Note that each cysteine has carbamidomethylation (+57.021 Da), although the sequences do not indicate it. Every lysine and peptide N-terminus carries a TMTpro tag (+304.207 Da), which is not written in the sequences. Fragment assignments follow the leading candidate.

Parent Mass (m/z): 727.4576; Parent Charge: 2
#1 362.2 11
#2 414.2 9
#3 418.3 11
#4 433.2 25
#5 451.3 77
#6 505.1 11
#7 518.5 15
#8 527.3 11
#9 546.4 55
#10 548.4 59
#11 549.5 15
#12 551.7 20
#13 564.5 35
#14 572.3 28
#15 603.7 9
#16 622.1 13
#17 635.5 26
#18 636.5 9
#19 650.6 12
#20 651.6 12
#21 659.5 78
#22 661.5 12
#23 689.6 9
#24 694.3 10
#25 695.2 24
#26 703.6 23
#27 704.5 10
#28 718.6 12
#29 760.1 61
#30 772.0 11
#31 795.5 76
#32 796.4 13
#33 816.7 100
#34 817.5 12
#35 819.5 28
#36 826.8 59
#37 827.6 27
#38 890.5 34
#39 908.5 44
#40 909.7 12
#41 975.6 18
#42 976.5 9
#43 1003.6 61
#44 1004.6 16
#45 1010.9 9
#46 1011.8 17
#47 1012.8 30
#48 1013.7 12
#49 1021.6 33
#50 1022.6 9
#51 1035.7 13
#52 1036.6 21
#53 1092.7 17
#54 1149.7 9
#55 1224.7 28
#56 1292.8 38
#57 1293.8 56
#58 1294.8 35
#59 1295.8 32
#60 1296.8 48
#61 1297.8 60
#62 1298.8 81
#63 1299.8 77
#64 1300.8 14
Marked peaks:
- 362.2: b1
- 433.2: b2
- 451.3: y1
- 518.5: a3
- 546.4: b3
- 564.5: y2
- 635.5: y3
- 636.5: y3 13C
- 659.5: b4
- 718.6: prec-H2O(2+)
- 795.5: y4
- 796.4: y4 13C
- 819.5: b5
- 890.5: b6
- 908.5: y5
- 909.7: y5 13C
- 975.6: a7
- 1003.6: b7
- 1021.6: y6
- 1022.6: y6 13C
- 1092.7: y7
Interpretation: GALICALK, near certain, 99%
PTMs: only the fixed ones | Monoisotopic mass: 1452.8984 Da | Matched intensity: 37% | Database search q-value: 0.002 | Protein: S-formylglutathione hydrolase (ESD, P10768) | Location: 154-161 | Taxon: Homo sapiens | Observed mass: 1452.901 Da | Cleavage: one end was not made by the enzyme | Stretches of unproven order: none

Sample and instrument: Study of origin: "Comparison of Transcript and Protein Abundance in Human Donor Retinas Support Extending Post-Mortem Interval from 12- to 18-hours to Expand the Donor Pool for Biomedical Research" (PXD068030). Sample organism: Homo sapiens. Experimental condition: material: retina (macular punch inferior to fovea); mixed in multiplex: post-mortem interval 12 h and 18 h, 7 donors; fraction: high pH fraction 34% acetonitrile. Enzymatic digestion was performed using trypsin. The spectra come from Orbitrap Eclipse, and fragmentation was by CID. Fragment tolerance: 0.5 m/z.